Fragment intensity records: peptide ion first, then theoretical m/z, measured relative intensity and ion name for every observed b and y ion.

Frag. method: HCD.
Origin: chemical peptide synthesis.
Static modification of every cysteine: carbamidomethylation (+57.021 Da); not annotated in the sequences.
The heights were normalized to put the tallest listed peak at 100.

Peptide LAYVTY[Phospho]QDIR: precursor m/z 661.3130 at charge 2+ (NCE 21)
175.119; 8 [y1]
185.128; 15 [b2]
288.203; 16 [y2]
348.192; 49 [b3]
403.230; 2 [y3]
438.187; 4 [y6^2]
447.260; 24 [b4]
487.721; 10 [y7^2]
531.289; 8 [y4]
548.308; 7 [b5]
569.252; 100 [y8^2]
604.771; 12 [y9^2]
774.318; 27 [y5]
791.338; 4 [b6]
875.366; 98 [y6]
919.396; 2 [b7]
974.434; 57 [y7]
1034.423; 7 [b8]
1137.498; 20 [y8]
1147.507; 4 [b9]
1208.535; 4 [y9]

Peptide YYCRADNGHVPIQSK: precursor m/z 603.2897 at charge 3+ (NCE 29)
147.113; 14 [y1]
234.145; 14 [y2]
286.674; 6 [y5^2]
362.203; 6 [y3]
404.737; 6 [y7^2]
490.270; 9 [y9^2]
569.230; 80 [b9^2]
572.340; 100 [y5]
618.764; 26 [b10^2]
671.409; 23 [y6]
723.833; 6 [b12^2]
741.368; 11 [y13^2]
787.862; 9 [b13^2]
822.899; 6 [y14^2]
829.330; 14 [b6]
943.373; 26 [b7]
1000.394; 29 [b8]
1137.453; 9 [b9]
1236.521; 11 [b10]

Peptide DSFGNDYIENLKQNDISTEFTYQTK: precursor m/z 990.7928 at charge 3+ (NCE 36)
147.113; 29 [y1]
203.066; 59 [b2]
248.160; 100 [y2]
350.135; 15 [b3]
376.219; 78 [y3]
407.156; 28 [b4]
521.199; 19 [b5]
539.282; 98 [y4]
609.306; 2 [y10^2]
636.226; 22 [b6]
640.330; 81 [y5]
787.398; 79 [y6]
799.289; 12 [b7]
851.918; 22 [y14^2]
908.460; 4 [y15^2]
912.373; 6 [b8]
916.441; 36 [y7]
965.481; 7 [y16^2]
1017.489; 35 [y8]
1030.003; 10 [y17^2]
1086.545; 20 [y18^2]
1104.521; 85 [y9]
1168.076; 6 [y19^2]
1216.548; 3 [b21^2]
1217.605; 26 [y10]
1225.590; 3 [y20^2]
1282.611; 3 [y21^2]
1311.122; 6 [y22^2]
1332.632; 7 [y11]
1446.675; 3 [y12]

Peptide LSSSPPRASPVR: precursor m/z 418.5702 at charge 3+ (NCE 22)
201.123; 12 [b2]
440.262; 13 [y8^2]
483.778; 9 [y9^2]
527.294; 98 [y10^2]
570.810; 100 [y11^2]